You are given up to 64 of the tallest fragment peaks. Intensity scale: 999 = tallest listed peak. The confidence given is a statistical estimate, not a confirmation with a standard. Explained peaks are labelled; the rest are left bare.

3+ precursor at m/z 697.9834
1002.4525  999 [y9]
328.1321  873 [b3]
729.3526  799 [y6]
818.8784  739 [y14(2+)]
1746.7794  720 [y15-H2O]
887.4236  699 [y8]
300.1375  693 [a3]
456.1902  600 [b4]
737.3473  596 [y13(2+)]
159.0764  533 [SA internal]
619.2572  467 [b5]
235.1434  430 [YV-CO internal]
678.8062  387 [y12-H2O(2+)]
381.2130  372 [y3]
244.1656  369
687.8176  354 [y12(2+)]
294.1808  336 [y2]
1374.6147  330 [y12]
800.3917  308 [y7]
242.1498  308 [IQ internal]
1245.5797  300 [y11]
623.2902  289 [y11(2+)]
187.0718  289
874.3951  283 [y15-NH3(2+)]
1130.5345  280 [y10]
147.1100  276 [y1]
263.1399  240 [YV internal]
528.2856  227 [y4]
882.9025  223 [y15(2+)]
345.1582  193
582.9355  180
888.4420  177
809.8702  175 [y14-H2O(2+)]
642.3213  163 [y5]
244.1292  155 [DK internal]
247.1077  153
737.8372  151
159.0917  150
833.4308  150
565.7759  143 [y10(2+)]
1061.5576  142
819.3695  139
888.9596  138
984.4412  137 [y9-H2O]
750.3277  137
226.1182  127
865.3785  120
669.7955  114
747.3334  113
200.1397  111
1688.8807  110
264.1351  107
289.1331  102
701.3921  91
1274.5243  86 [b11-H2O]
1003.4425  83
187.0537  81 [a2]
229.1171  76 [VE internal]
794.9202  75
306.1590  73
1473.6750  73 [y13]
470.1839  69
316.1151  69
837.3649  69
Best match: C(+39.99)AIQYVEDKDSASNFSFK
Probability: 70%
Other possibilities: -

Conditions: The biological material was derived from Sordaria macrospora. Conditions of this sample: strain: R19027 (wild type); genotype: wild type; genome: PRJNA391581; material: mycelium; time: 7 days; medium: BMM liquid medium; method: trypsin digestion, pH 8. Digest: trypsin.